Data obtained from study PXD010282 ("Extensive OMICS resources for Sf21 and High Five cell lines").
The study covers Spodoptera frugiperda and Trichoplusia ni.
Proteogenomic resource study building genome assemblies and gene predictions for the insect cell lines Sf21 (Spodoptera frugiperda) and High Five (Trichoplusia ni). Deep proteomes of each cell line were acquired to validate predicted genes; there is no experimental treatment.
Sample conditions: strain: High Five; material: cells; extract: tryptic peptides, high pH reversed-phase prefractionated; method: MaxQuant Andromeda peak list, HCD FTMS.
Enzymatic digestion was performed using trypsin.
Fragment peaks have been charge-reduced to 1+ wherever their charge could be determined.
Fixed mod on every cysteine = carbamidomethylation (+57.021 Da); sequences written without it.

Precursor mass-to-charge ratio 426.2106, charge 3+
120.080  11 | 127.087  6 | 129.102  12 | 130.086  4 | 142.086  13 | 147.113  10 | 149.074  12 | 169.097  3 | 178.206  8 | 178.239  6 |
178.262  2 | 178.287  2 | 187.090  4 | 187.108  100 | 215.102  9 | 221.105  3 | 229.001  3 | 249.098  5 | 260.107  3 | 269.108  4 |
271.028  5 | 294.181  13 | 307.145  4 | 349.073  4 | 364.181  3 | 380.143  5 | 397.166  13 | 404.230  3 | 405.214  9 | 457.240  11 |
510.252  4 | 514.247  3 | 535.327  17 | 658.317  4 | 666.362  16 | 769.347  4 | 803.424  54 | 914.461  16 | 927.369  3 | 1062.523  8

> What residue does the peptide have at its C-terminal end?
Lysine, K.

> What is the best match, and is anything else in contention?
DVMQHMLQFK
Probability correct: 0.99
Also possible: none

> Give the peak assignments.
{"y1": 147.113, "y2": 294.181, "y4": 535.327, "y5": 666.362, "y6": 803.424, "y8": 1062.523, "b2": 215.102, "y1-18": 129.102, "y1-17": 130.086, "y3-18": 404.230, "y3-17": 405.214, "y7-17": 914.461, "a2": 187.108, "internal MQ": 260.107, "internal HM": 269.108, "internal MQH": 397.166, "internal QHML": 510.252, "imm F": 120.080}

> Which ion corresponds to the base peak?
The peak at m/z 187.108 is the ion a2, which here means the first 2 residues (DV), charge 1+, minus CO.

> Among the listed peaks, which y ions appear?
y1, y2, y4, y5, y6 and y8.

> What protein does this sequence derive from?
SFRICE_019123 (LOC118273956, A0A2H1WQ65, Spodoptera frugiperda), residues 617 to 626; number of other genes with the same peptide: 1.